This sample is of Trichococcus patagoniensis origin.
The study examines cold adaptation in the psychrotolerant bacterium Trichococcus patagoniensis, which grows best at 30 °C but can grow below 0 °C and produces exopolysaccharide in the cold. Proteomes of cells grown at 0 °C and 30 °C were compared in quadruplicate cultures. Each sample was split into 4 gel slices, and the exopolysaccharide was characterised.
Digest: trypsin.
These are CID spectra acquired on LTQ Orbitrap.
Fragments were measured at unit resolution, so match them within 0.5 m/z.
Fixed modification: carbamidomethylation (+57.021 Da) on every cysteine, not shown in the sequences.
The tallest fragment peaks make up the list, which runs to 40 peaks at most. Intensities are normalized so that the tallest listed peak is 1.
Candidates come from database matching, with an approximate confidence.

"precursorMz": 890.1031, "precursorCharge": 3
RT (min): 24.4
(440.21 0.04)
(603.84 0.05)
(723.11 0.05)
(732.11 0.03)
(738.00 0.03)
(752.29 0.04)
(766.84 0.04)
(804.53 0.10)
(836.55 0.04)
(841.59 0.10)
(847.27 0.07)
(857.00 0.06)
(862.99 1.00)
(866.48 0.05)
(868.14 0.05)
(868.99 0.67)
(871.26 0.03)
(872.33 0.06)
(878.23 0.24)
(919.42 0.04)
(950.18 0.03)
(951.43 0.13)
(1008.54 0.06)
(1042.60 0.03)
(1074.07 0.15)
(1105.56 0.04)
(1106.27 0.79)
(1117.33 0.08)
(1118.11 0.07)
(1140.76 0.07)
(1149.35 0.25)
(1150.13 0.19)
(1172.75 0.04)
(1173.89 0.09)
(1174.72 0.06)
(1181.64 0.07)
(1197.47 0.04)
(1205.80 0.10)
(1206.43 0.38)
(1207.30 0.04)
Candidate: EKLSPVLAM[+15.9949]M[+15.9949]KSDSTEHGFQLCK
Assignment confidence: 90%
PTMs: oxidation on M9 and oxidation on M10
Calculated mass: 2667.2706 Da
Intensity explained: 30%
Backbone bonds with an ion: 7 of 22
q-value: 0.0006
From protein: Aldehyde-alcohol dehydrogenase (C8U37_1337, A0A2T5I843)
Measured neutral mass: 2667.287 Da
Order not shown by the fragments: E1-K2, P5-L7, A8-D13, S14-H17, G18-L21, C22-K23
Peaks accounted for: 1106.27 y19^2+, 1149.35 y20^2+, 951.43 y16^2+, 1205.80 y21^2+, 804.53 y21^3+, 1181.64 b21^2+, 872.33 y7-NH3, 603.84 y10^2+, 752.29 y6, 440.21 b4-H2O